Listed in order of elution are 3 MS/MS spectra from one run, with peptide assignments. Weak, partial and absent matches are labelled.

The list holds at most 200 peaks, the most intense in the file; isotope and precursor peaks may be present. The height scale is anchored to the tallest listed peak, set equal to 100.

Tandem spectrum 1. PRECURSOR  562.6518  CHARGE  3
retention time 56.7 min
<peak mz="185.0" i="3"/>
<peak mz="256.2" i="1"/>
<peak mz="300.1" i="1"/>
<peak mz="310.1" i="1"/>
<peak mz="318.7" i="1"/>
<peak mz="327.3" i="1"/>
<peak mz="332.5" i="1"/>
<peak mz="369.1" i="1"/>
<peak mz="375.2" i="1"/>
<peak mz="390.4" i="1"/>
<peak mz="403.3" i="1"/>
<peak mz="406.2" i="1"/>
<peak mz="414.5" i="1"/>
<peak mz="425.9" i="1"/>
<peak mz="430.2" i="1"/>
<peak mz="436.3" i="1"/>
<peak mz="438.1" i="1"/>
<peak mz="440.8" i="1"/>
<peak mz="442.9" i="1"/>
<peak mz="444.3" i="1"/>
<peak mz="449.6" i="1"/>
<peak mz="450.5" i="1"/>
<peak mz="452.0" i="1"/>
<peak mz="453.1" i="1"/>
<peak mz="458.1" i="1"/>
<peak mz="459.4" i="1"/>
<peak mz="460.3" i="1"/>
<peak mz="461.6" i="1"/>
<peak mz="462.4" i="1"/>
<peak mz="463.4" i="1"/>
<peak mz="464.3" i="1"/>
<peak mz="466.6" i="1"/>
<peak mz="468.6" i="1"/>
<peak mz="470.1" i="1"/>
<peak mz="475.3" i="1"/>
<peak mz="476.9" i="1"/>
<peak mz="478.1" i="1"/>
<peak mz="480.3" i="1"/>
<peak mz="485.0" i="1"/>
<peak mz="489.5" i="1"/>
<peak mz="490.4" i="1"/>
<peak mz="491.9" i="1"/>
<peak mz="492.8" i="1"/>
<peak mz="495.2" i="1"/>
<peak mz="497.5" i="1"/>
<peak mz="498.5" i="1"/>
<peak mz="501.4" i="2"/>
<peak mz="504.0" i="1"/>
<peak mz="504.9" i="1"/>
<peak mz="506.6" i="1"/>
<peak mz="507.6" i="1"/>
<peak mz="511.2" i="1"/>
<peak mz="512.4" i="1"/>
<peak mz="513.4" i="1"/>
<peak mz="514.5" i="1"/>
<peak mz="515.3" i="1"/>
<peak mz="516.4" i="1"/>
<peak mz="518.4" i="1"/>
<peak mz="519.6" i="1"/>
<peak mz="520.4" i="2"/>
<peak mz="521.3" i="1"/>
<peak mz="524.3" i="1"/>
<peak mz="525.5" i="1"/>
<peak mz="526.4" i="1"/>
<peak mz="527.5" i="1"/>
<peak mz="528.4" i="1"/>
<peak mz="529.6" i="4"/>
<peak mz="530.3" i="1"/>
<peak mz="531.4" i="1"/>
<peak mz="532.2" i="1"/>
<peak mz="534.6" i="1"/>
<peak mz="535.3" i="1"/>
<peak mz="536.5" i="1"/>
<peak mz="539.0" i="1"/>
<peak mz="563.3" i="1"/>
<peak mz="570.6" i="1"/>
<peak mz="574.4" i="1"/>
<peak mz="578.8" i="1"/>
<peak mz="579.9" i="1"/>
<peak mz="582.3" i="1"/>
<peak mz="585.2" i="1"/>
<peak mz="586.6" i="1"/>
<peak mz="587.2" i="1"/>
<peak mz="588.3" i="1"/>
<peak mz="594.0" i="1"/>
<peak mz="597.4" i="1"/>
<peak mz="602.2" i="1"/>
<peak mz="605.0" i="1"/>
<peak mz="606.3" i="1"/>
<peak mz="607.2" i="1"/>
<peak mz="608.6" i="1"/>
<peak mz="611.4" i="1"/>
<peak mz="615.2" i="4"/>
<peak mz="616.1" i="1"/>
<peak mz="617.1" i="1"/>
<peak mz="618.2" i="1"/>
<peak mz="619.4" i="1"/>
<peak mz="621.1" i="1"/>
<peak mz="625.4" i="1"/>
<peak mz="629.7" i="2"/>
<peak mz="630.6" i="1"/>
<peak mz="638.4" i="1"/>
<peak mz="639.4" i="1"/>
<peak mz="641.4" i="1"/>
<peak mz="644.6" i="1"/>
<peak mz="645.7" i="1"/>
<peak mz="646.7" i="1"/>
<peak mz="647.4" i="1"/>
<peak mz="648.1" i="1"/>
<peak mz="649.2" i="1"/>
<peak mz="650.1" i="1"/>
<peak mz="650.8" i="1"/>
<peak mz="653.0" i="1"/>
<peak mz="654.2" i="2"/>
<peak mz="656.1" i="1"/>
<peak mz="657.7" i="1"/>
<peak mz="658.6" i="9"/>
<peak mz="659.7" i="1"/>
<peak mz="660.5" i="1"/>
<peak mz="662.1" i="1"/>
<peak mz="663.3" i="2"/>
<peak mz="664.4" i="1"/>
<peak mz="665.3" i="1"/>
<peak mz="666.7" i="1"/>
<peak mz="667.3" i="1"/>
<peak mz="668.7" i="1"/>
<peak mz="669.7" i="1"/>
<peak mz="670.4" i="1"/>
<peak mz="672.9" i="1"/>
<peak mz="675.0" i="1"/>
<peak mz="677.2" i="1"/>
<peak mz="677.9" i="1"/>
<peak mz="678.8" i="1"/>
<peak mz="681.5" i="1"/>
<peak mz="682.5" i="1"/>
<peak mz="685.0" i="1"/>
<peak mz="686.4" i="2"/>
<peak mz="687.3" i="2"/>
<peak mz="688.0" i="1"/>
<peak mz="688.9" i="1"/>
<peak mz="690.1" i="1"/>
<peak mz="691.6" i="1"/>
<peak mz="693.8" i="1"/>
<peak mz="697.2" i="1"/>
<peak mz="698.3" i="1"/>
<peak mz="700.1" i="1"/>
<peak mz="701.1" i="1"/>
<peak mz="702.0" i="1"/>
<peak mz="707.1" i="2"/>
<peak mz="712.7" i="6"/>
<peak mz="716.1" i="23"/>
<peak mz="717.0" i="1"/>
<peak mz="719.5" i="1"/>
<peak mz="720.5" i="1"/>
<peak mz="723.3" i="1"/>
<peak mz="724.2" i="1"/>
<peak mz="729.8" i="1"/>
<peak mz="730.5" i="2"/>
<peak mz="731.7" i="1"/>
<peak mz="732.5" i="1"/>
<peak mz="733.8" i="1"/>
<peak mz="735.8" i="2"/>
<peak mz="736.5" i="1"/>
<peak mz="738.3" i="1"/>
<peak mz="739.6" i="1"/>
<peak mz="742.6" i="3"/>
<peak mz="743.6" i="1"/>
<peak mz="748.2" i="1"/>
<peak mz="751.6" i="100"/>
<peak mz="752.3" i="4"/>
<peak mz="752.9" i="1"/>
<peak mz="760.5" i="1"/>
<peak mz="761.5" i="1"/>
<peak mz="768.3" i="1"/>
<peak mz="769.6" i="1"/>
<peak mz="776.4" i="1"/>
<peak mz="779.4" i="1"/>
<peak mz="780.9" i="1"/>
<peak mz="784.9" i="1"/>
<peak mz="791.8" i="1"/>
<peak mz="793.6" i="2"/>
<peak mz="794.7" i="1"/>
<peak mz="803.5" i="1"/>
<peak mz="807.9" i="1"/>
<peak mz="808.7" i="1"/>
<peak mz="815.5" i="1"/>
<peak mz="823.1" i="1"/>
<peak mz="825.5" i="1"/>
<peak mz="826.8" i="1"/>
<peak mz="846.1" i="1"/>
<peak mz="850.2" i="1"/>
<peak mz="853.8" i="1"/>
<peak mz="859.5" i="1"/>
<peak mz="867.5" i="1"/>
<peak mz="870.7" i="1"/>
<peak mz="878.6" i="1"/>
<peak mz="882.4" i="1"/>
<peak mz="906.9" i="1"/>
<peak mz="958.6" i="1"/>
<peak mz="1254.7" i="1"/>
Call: ALADSGGIEK[+57.0215]LVNITK
Assignment confidence: 45%
Other candidates: ALADSGGIE[+57.0215]KLVNITK (25%); anything else (30%)
Identified fragments (top candidate): 185.0 = b2, 615.2 = y11++, 658.6 = y12++, 707.1 = y13-H2O++, 716.1 = y13++, 742.6 = y14-H2O++, 751.6 = y14++

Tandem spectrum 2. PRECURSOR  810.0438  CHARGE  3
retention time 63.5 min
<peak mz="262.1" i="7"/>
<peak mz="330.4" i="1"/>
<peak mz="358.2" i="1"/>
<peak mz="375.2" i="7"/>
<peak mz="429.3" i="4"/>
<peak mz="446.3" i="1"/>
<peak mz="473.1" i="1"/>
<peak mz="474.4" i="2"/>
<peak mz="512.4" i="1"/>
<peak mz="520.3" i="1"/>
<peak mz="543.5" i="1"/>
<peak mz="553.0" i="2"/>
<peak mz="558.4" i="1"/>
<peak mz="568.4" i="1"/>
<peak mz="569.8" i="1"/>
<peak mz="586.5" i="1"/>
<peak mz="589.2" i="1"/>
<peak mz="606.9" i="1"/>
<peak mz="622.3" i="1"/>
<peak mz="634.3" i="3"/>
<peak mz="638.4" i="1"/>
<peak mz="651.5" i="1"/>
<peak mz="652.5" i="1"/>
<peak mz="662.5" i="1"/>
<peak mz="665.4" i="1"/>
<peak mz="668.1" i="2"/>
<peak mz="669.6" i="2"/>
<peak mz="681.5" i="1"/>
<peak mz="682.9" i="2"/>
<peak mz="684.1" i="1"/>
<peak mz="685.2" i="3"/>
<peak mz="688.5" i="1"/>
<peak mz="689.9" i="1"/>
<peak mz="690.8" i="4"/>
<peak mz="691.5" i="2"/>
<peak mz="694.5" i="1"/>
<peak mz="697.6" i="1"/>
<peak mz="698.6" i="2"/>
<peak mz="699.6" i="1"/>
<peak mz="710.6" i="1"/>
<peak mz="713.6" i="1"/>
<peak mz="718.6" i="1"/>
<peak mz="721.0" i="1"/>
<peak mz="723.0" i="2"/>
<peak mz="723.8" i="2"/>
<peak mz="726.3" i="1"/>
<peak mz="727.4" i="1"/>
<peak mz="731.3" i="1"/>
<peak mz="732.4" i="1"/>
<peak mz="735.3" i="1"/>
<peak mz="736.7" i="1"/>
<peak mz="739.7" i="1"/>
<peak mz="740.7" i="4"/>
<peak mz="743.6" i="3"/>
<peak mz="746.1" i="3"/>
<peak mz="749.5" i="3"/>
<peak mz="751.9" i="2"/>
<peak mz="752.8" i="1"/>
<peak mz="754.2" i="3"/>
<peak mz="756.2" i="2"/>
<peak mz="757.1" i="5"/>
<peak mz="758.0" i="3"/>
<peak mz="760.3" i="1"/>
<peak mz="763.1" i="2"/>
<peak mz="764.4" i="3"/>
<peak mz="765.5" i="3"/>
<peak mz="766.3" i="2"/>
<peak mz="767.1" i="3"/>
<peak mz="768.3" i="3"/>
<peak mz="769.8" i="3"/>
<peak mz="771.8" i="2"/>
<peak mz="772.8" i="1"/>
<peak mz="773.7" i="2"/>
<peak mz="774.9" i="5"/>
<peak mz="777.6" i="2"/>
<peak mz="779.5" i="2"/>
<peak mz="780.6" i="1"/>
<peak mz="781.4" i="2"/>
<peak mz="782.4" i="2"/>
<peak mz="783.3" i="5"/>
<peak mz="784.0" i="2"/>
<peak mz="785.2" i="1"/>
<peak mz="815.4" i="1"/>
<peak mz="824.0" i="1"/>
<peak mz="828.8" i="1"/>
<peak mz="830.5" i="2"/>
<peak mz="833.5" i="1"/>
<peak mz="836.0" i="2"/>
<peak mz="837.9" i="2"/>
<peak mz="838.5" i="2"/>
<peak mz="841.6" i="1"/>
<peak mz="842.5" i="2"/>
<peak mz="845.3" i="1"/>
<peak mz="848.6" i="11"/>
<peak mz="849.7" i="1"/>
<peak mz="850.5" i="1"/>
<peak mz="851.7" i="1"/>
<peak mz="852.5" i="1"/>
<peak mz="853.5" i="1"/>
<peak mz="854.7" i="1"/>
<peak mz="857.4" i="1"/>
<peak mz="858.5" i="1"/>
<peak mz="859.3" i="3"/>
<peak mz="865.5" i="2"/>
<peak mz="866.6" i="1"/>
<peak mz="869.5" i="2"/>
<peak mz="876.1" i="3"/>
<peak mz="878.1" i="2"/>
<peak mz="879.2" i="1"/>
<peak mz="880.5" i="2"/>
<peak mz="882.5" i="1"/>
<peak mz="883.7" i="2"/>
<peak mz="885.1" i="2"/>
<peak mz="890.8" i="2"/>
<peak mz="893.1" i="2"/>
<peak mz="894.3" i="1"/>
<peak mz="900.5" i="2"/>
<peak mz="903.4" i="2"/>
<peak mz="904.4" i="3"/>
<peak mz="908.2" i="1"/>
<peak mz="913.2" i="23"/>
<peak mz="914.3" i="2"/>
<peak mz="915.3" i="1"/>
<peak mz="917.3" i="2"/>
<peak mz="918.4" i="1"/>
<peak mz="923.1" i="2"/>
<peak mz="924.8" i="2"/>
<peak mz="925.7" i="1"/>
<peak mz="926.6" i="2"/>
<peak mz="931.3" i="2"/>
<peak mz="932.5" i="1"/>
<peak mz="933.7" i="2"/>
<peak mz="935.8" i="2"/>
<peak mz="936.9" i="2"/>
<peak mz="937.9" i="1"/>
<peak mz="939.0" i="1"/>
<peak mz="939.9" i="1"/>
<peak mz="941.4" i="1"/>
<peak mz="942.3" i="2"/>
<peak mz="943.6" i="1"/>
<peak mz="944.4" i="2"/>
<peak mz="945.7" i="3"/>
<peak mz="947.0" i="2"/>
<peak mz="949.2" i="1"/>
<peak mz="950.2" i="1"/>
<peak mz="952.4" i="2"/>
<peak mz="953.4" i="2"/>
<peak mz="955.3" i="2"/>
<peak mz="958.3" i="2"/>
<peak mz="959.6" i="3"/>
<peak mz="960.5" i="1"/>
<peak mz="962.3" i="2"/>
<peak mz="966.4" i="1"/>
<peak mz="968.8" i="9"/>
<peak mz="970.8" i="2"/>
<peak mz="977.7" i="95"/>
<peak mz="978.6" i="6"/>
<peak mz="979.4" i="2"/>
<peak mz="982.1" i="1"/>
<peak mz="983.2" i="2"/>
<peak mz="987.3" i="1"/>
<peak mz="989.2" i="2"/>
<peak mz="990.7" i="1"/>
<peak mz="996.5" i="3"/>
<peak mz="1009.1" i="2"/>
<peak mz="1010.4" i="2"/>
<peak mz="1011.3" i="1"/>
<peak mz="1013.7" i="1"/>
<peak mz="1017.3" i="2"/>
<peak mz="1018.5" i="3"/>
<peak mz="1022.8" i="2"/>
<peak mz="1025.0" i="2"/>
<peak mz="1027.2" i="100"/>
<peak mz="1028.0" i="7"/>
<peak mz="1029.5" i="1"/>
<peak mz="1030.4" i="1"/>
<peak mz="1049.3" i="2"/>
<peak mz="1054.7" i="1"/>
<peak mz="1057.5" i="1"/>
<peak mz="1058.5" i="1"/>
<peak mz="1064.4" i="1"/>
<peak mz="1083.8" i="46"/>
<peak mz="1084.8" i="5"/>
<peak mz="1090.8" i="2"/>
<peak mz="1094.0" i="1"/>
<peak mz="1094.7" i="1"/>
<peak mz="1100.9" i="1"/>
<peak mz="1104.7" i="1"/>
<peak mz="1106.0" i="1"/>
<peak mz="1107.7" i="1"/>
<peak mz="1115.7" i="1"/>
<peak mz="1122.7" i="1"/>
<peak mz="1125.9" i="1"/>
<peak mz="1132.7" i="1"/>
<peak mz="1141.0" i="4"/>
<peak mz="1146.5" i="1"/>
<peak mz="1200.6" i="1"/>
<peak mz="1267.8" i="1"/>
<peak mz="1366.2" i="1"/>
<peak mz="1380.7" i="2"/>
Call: FNIVEEDTVLYC[+57.0215]YEYEKGR with an M+1 precursor
Assignment confidence: 99%
Identified fragments: 262.1 = b2, 375.2 = b3, 690.8 = y10++, 764.4 = y6-NH3, 830.5 = b7-NH3, 848.6 = y13++, 913.2 = y14++, 968.8 = y15-H2O++, 977.7 = y15++, 1027.2 = y16++, 1083.8 = y17++

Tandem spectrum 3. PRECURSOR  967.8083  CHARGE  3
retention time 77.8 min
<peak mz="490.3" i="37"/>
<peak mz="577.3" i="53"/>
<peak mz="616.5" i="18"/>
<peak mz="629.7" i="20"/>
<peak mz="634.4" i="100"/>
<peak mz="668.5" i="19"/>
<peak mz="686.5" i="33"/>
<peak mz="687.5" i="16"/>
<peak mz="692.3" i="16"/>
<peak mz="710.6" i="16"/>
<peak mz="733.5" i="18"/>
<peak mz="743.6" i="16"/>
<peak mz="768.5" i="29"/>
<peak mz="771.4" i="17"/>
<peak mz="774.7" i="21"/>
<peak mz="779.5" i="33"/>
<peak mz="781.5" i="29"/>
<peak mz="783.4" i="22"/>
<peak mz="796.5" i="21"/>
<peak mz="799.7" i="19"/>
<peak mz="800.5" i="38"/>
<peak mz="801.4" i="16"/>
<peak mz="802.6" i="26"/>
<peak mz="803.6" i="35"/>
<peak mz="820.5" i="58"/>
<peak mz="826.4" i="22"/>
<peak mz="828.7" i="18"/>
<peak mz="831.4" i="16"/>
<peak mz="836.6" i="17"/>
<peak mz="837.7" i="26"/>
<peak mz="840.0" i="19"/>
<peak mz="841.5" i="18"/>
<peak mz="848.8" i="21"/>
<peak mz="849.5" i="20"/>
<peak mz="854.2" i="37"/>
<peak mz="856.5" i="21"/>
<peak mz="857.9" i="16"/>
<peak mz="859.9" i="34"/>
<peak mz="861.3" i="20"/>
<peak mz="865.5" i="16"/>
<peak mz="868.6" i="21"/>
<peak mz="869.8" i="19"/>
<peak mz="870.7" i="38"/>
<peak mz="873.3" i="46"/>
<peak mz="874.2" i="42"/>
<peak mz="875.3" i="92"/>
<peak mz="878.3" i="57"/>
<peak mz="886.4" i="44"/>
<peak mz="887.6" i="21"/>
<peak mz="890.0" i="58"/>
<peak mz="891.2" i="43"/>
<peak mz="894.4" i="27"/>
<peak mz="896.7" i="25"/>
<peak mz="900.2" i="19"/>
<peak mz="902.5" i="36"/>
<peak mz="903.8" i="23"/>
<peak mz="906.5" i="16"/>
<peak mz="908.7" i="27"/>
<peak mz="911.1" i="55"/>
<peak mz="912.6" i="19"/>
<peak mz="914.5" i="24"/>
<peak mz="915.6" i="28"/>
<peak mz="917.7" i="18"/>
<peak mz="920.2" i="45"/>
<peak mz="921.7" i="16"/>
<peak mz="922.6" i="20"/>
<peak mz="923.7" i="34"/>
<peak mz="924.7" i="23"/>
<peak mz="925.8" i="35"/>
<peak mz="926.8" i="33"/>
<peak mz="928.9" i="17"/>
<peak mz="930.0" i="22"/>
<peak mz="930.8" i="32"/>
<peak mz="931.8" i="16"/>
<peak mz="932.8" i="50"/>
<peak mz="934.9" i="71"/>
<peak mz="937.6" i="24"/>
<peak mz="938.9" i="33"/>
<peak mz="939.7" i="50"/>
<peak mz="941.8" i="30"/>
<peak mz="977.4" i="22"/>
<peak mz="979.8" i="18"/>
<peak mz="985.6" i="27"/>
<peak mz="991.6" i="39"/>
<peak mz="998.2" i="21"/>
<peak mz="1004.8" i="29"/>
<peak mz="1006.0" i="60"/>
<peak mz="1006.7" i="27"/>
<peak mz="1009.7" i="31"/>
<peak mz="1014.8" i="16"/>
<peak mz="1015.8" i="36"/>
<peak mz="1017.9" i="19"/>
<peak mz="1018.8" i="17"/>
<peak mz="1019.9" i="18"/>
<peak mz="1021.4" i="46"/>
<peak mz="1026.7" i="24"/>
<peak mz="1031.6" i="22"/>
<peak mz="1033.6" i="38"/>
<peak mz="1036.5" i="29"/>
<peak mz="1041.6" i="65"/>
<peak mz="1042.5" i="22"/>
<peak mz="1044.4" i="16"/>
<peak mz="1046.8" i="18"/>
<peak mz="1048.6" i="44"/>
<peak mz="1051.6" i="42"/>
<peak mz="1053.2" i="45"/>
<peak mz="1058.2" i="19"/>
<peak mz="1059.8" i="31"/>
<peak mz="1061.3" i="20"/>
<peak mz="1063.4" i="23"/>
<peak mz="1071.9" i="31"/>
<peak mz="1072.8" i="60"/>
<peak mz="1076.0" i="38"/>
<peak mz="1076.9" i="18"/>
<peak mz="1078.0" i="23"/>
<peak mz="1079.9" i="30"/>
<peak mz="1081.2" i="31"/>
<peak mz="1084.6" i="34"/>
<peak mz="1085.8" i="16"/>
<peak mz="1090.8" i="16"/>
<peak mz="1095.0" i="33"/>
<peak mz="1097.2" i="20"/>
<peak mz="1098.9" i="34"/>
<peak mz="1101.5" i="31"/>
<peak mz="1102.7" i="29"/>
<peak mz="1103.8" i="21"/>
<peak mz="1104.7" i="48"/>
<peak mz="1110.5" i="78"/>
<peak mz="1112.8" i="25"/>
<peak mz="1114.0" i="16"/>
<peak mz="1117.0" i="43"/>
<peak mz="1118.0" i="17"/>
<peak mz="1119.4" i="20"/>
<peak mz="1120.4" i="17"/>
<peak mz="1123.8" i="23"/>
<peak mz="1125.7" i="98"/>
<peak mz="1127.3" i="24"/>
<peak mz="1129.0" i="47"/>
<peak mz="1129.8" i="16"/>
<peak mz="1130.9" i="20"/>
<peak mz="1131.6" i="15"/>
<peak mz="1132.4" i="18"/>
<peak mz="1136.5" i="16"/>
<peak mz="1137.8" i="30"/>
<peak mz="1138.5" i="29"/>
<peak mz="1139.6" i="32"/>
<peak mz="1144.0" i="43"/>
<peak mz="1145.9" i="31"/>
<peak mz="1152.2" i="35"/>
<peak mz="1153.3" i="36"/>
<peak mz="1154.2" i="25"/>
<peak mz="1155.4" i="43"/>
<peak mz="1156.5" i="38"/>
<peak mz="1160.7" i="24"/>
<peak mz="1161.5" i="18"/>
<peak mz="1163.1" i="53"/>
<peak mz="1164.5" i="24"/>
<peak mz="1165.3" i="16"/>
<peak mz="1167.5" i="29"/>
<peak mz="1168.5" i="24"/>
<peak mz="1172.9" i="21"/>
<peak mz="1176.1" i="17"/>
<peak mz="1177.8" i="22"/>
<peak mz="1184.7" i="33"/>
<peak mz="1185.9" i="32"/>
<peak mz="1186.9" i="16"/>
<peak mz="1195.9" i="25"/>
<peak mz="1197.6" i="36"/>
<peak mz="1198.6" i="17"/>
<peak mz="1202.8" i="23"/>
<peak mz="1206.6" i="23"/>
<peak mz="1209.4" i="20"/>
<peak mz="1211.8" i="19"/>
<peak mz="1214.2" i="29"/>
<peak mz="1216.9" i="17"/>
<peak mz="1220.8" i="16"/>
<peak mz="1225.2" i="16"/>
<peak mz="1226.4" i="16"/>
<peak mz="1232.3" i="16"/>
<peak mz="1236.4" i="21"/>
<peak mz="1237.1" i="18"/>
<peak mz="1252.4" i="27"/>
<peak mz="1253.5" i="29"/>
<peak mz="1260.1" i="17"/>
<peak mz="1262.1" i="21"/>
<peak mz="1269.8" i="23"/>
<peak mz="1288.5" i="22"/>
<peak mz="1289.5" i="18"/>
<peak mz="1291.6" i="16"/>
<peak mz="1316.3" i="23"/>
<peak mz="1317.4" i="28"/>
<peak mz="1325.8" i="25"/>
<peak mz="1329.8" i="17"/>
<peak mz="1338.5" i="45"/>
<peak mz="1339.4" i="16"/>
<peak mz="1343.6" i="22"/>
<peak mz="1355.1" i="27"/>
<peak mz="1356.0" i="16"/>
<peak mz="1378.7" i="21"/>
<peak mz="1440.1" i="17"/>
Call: [+27.9949]-SKTDLLNPEEAEDQLADIASVGSPFAR
Assignment confidence: 30%
Other candidates: anything else (70%)
Identified fragments: 490.3 = y4, 577.3 = y5, 634.4 = y6, 686.5 = b6, 687.5 = b6 isotope, 733.5 = y7, 820.5 = y8, 856.5 = b15++, 938.9 = y18++, 1006.0 = b18++, 1041.6 = b19++, 1051.6 = y20++, 1155.4 = b10, 1156.5 = b10 isotope, 1163.1 = b22++, 1206.6 = b23++, 1329.8 = y25++

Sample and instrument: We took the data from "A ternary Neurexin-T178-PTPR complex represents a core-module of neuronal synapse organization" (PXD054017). Species listed for the study: Mus musculus and Rattus norvegicus. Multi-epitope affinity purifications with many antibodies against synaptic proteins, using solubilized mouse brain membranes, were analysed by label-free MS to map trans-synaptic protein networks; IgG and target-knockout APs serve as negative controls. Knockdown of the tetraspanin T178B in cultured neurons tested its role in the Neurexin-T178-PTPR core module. The sample: material: brain membrane fraction; treatment: affinity purification with anti-RTN4R; method: Orbitrap Elite, CID top10. The protease used was trypsin. MS2 resolution: low (0.5 m/z tolerance).